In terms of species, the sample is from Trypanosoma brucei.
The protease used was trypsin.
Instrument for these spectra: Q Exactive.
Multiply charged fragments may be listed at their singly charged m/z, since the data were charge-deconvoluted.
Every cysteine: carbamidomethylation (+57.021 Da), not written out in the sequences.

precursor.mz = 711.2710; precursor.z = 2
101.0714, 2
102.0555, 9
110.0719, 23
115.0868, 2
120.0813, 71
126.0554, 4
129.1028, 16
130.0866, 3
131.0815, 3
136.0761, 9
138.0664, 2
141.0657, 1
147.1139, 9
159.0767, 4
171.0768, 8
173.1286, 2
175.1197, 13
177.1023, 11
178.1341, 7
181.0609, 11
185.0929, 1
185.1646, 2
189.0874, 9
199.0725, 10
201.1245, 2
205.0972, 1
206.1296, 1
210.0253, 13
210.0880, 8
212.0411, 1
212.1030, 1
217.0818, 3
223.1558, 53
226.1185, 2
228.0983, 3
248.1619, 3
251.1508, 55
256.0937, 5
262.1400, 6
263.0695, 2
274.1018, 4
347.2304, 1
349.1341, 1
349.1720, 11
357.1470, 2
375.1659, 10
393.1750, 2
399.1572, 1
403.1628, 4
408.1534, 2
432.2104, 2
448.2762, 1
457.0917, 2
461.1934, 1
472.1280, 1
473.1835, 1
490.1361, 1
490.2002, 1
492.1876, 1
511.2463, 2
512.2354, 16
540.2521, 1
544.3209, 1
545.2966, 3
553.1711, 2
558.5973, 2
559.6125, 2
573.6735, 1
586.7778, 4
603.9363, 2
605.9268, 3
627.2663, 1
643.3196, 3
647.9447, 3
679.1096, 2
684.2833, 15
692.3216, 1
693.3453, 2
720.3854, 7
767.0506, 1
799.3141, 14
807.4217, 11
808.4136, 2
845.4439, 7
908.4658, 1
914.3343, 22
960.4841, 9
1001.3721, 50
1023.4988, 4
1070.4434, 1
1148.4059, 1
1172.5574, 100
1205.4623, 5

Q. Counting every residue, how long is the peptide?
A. It has 13 residues.

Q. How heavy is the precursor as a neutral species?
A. 1420.527 Da, which is the difference m/z − 1.00728 multiplied by 2.

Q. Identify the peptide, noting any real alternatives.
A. ESGFSDDGDYSDK
Probability correct: 0.99

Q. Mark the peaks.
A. [(102.0555, "a1"), (120.0813, "imm F"), (129.1028, "y1-H2O"), (130.0866, "y1-NH3"), (136.0761, "imm Y"), (147.1139, "y1"), (189.0874, "a2"), (199.0725, "b2-H2O"), (217.0818, "b2"), (256.0937, "b3-H2O"), (262.1400, "y2"), (274.1018, "b3"), (349.1720, "y3"), (403.1628, "b4-H2O"), (492.1876, "y9-H2O++"), (512.2354, "y4"), (627.2663, "y5"), (684.2833, "y6"), (799.3141, "y7"), (914.3343, "y8"), (1001.3721, "y9"), (1205.4623, "y11")]

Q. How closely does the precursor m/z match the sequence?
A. Referenced to the computed m/z of 711.2706, the error is +0.6 ppm.

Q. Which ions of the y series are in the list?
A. y1, y2, y3, y4, y5, y6, y7, y8, y9 and y11.

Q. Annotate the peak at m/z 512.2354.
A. It is y4 at m/z 512.2354: the last 4 residues (YSDK), charge 1+.